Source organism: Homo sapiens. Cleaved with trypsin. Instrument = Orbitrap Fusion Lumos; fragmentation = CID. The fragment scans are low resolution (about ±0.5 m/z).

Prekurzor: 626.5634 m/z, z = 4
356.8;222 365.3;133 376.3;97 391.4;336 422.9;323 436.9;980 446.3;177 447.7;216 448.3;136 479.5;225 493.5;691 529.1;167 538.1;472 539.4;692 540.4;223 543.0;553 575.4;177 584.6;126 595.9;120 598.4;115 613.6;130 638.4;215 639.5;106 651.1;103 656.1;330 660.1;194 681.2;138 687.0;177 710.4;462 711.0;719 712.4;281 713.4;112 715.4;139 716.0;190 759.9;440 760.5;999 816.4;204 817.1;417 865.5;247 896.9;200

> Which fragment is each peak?
- y1 +K[TMT6plex], 376.3
- y2 +Y, 539.4
- y3 +V, 638.4
- y7 2+, 538.1
- y9 2+ +ED, 660.1
- y11 2+ +VT, 759.9
- y12 2+ +I, 816.4
- y13 2+ +C[Carbamidomethyl], 896.9
- y15 3+ +EH, 687.0
- b2 +[TMT6plex]-SE, 446.3
- b3 +E, 575.4
- b4 +H, 712.4
- b4 2+, 356.8
- b5 2+ +C[Carbamidomethyl], 436.9
- b6 2+ +I, 493.5
- b7 2+ +V, 543.0
- b10 2+ +TED, 715.4
- b15 3+, 656.1
- b8-H2O 2+, 584.6
- y10 2+ or b16 3+, 710.4
- y2 M+1, 540.4
- y3 M+1, 639.5
- b4 M+1, 713.4

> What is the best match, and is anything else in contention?
[TMT6plex]-SEEHC[Carbamidomethyl]IVTEDGNQHVYK[TMT6plex]
Conf.: firm

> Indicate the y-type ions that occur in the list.
y1, y2, y3, y7, y9, y11, y12, y13 and y15.

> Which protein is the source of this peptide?
Pyridine nucleotide-disulfide oxidoreductase domain-containing protein 1 (PYROXD1, Q8WU10), residues 92 to 108.